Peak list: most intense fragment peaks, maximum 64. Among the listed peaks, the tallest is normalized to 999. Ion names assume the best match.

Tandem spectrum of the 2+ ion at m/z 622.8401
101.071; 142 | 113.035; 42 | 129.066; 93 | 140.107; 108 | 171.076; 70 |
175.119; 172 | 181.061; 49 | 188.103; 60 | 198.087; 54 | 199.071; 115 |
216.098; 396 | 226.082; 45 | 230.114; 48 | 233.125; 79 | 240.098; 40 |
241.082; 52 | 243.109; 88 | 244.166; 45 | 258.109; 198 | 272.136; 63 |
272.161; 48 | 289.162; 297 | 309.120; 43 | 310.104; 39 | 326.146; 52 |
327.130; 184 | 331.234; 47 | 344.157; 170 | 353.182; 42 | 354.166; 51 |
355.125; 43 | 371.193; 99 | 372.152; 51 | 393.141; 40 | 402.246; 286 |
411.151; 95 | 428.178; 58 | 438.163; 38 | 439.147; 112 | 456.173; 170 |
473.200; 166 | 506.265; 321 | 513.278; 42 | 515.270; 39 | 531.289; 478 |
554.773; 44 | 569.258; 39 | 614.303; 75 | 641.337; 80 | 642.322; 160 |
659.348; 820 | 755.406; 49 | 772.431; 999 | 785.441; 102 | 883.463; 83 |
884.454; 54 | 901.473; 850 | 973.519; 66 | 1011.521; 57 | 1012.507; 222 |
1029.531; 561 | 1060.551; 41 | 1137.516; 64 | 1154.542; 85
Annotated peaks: 244.166 = a2+, 272.161 = b2+, 331.234 = y2+, 785.441 = y6+, 973.519 = y8+, 1060.551 = y9+
Top hit: K(+56.03)SSTPEEVK(+56.03)K
ID confidence: very weak, 20%
Other candidates: K(+56.03)SSTPEEVKK(+56.03) [very weak, 15%]
The doubt is over which residue is modified.
Neutral mass: 1243.666 Da

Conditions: The study's record names Escherichia coli and Homo sapiens. Recorded for this sample: strain: A549; material: cells; treatment: no fixation; dose: 1 mM labeling reagent; time: 30 min labeling; medium: Ham's F-12K with 10% FBS. The enzyme used for digestion was trypsin. Acquisition: HCD on Orbitrap Eclipse.